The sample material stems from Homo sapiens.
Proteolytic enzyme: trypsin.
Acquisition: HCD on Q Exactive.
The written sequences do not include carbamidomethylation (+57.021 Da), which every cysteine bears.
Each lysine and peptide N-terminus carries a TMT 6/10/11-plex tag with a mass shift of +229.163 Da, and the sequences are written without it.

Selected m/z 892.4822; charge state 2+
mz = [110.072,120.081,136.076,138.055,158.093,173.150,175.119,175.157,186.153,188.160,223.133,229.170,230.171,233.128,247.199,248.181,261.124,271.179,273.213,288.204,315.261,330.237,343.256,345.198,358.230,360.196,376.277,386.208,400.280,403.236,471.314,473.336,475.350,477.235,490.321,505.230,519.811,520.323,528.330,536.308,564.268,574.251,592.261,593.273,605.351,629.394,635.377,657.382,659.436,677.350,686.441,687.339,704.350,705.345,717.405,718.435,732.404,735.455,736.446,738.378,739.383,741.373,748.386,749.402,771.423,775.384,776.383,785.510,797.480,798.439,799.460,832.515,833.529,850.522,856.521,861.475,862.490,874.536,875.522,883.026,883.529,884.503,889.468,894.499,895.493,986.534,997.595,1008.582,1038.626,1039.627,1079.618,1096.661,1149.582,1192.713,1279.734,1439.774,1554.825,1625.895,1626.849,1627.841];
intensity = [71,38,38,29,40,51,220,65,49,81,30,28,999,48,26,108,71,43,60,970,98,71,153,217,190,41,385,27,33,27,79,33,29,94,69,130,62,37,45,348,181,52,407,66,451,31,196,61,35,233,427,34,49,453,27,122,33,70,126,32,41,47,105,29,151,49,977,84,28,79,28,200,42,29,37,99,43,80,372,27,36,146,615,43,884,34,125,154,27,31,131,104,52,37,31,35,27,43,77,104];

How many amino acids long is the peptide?
Residues: 11.

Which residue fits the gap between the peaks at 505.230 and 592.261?
Taking the difference yields 87.031, in agreement with serine (S), residue mass 87.032.

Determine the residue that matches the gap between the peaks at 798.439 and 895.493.
Delta = 97.054; match: proline (P) (residue mass 97.053).

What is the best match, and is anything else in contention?
DCSIALPYVCK [almost certain]

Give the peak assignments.
376.277 [y1], 536.308 [y2], 635.377 [y3], 798.439 [y4], 895.493 [y5], 1008.582 [y6], 1079.618 [y7], 1279.734 [y9], 1439.774 [y10], 345.198 [b1], 505.230 [b2], 592.261 [b3], 705.345 [b4], 776.383 [b5], 889.468 [b6], 1149.582 [b8], 574.251 [b3-H2O], 687.339 [b4-H2O], 477.235 [a2], 564.268 [a3], 677.350 [a4], 748.386 [a5], 861.475 [a6], 233.128 [int PY-CO], 261.124 [int PY], 360.196 [int PYV], 136.076 [immonium Y], 230.171 [cleaved tag]

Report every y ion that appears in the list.
y1, y2, y3, y4, y5, y6, y7, y9 and y10.

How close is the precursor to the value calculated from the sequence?
Expected m/z 892.4780; deviation +4.7 ppm.

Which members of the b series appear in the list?
b1, b2, b3, b4, b5, b6 and b8.